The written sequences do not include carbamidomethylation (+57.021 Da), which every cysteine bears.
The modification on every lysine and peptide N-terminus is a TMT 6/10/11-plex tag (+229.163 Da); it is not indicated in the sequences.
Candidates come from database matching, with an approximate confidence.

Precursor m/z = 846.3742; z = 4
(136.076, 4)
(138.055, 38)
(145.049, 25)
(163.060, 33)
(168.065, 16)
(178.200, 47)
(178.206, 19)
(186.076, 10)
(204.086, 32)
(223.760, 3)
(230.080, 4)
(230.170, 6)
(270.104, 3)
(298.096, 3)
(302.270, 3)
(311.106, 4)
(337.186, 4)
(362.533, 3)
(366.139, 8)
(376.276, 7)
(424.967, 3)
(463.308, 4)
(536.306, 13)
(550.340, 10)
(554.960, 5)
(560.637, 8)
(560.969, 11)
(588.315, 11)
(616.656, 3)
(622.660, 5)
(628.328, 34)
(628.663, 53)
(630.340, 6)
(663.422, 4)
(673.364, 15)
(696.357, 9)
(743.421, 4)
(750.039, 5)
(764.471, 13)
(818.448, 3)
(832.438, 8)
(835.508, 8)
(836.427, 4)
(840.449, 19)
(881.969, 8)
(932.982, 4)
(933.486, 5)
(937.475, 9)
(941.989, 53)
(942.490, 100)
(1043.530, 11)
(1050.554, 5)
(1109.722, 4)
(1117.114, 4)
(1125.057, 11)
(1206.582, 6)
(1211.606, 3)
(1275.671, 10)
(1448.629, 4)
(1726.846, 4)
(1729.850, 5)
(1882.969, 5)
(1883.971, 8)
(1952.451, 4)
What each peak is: 376.276 (y1+ +K), 536.306 (y2+ +C), 673.364 (y3+ +H), 337.186 (y3++), 836.427 (y4+ +Y), 937.475 (y5+ +T), 1050.554 (y6+ +I), 630.340 (b4+), 743.421 (b5+ +I), 138.055 (oxonium HexNAc fragment), 168.065 (oxonium HexNAc-2H2O), 186.076 (oxonium HexNAc-H2O), 204.086 (oxonium HexNAc), 366.139 (oxonium HexHexNAc), 560.637 (Y0+++), 628.328 (Y1+++), 750.039 (Y3+++), 840.449 (Y0++), 941.989 (Y1++), 1043.530 (Y2++), 1882.969 (Y1+), 136.076 (Y immonium), 230.170 (cleaved tag), 560.969 (Y0+++ iso1), 628.663 (Y1+++ iso1), 942.490 (Y1++ iso1), 1883.971 (Y1+ iso1)
Top hit: ASQN(+1702.58)ITYHCK (fairly confident, 90%)
Modified residues: an N-glycan of composition HexNAc2Hex8 on N4
Molecular formula: C131[13C]8H226N20[15N]2O71S
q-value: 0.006
Order not fixed by the main ion series: A1-N4

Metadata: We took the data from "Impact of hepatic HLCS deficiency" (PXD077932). Source organism: Mus musculus. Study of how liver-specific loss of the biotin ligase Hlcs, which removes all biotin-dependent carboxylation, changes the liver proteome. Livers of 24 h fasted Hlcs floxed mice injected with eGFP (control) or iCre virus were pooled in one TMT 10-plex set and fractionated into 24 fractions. Sample details: run type: fraction series; material: liver; genotype: Hlcs floxed; time: 24 h fasted; tmt mix: eGFP-injected control and iCre-injected Hlcs liver knockout; fraction: 13. enzyme=trypsin. MS instrument: Orbitrap Fusion Lumos | fragmentation: HCD.